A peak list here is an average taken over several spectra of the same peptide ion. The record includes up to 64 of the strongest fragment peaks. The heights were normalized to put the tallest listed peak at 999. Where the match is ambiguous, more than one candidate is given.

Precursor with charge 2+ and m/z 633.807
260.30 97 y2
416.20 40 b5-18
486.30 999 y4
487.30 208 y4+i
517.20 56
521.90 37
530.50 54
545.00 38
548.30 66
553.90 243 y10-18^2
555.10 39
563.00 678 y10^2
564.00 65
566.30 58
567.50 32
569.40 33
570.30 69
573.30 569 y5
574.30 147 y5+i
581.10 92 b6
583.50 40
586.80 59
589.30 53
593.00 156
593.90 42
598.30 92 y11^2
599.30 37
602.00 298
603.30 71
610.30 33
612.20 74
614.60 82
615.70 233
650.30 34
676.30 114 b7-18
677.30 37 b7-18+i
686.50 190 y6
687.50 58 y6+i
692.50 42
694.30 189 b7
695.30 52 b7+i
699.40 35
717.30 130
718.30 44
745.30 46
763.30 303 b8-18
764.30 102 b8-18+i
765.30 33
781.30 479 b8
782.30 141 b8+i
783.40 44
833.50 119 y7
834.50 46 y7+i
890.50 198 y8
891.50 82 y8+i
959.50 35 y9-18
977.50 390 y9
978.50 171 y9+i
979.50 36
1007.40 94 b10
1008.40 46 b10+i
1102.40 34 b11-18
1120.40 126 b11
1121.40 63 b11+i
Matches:
- AAM[Oxidation]SGM[Oxidation]LSPELK: very strong, 99%
PTMs: oxidation on M3 and oxidation on M6
Formula: C52H91N13O19S2
Monoisotopic mass: 1265.5996 Da
Protein match: Translation initiation factor IF-2 (infB, P0A705)
Residues: 780-791
Protein's organism: Escherichia coli
Stretches of unproven order: P9-E10

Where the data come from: Sample: Escherichia coli. Fragmentation used: CID. The fragment scans are low resolution (about ±0.5 m/z).